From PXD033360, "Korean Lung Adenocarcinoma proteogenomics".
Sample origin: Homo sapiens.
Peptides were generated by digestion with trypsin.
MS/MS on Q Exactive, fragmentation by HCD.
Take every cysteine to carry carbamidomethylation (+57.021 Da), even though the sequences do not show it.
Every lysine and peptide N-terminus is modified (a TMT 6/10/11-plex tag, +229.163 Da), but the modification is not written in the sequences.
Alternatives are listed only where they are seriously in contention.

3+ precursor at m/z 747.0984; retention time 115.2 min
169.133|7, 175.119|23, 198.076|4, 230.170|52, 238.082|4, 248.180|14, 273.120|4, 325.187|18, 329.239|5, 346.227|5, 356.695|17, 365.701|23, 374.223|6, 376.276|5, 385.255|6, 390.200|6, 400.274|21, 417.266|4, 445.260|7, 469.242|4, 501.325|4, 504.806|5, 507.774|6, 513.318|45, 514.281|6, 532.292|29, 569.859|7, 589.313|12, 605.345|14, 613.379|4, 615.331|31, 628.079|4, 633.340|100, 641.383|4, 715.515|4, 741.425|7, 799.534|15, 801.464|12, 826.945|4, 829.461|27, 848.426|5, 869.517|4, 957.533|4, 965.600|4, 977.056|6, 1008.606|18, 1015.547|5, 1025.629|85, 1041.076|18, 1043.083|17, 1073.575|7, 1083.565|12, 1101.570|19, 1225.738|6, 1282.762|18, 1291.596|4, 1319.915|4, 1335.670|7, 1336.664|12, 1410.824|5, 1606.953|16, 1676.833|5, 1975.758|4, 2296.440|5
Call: GSASTPVQGSIPEGKPLR, 99%
Modified residues: only the fixed ones; Precursor error: -0.2 ppm; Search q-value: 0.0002; Protein: Arf-GAP domain and FG repeat-containing protein 2 (AGFG2, O95081); Taxon: Homo sapiens; Order not fixed by the main ion series: P6-V7, P12-E13, G14-K15, P16-L17
Ion assignments: 175.119 [y1], 230.170 [cleaved tag], 273.120 [int(QGS)], 325.187 [int(PVQ)], 346.227 [a2], 374.223 [b2], 385.255 [y3], 400.274 [y5^2+], 417.266 [a3], 445.260 [b3], 469.242 [int(PVQGS)], 504.806 [y7-NH3^2+], 513.318 [y7^2+], 514.281 [b4-H2O], 532.292 [b4], 569.859 [y8^2+], 605.345 [a5], 613.379 [y9^2+], 615.331 [b5-H2O], 633.340 [b5], 641.383 [int(PEGK)], 741.425 [parent-NH3^3+], 799.534 [y5], 801.464 [a7], 829.461 [b7], 977.056 [y17^2+], 1008.606 [y7-NH3], 1025.629 [y7], 1073.575 [a10], 1083.565 [b10-H2O], 1101.570 [b10], 1225.738 [y9], 1282.762 [y10], 1410.824 [y11], 1606.953 [y13]